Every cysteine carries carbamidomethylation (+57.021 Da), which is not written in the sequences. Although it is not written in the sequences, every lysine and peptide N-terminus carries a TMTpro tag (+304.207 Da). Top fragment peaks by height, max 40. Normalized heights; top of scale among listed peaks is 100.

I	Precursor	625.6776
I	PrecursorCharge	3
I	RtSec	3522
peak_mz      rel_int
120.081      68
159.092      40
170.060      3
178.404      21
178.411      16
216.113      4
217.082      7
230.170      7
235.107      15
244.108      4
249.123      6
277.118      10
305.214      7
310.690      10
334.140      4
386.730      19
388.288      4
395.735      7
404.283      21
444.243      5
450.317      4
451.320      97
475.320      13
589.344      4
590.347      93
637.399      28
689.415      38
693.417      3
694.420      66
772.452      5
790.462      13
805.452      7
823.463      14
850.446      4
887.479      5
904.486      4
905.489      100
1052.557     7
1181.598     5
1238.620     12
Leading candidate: VADVTDFEGWK 0.99
Modifications: only the fixed ones
Mass error: +2.1 ppm
Protein: Galectin-3-binding protein (LGALS3BP, Q08380)
Residues: 531-541
Fragment matches:
451.320,y1
637.399,y2
694.420,y3
823.463,y4
404.283,b1
475.320,b2
590.347,b3
689.415,b4
790.462,b5
905.489,b6
1052.557,b7
1181.598,b8
1238.620,b9
310.690,y2-NH3 2+
805.452,y4-H2O
772.452,b5-H2O
887.479,b6-H2O
216.113,internal GW-CO
217.082,internal TD
244.108,internal GW
249.123,internal FE-CO
277.118,internal FE
334.140,internal FEG
120.081,immonium F
159.092,immonium W
305.214,cleaved tag

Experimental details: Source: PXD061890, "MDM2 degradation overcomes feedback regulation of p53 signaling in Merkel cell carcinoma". Organism: Homo sapiens. Digestion: trypsin. The instrument was Orbitrap Fusion Lumos, and the fragmentation method was HCD.